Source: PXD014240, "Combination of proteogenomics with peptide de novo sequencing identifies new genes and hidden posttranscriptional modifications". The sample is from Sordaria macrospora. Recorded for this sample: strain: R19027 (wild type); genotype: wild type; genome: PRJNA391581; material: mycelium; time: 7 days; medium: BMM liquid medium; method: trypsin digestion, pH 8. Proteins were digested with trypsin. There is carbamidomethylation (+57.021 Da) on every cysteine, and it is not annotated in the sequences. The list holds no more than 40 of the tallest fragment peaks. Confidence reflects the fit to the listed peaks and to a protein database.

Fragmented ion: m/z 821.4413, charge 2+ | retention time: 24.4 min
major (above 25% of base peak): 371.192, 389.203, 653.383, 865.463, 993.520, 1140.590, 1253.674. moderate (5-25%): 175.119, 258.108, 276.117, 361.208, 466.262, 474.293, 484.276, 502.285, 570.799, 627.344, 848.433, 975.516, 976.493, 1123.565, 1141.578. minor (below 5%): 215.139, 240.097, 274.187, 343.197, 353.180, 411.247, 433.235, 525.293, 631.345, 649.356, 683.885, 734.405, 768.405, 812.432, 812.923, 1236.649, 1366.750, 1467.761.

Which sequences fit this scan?
1. SSTLIFQPDKNHVR [very strong]

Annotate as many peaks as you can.
175.119,y1
215.139,int. TL
258.108,b3-H2O
274.187,y2
276.117,b3
361.208,a4
371.192,b4-H2O
389.203,b4
411.247,y3
433.235,y7 2+
474.293,a5
484.276,b5-H2O
502.285,b5
525.293,y4
570.799,y9 2+
627.344,y10 2+
631.345,b6-H2O
649.356,b6
653.383,y5
683.885,y11 2+
734.405,y12 2+
768.405,y6
812.432,parent-H2O 2+
812.923,parent-NH3 2+
848.433,y7-NH3
865.463,y7
975.516,y8-H2O
976.493,y8-NH3
993.520,y8
1123.565,y9-NH3
1140.590,y9
1236.649,y10-NH3
1253.674,y10
1366.750,y11
1467.761,b13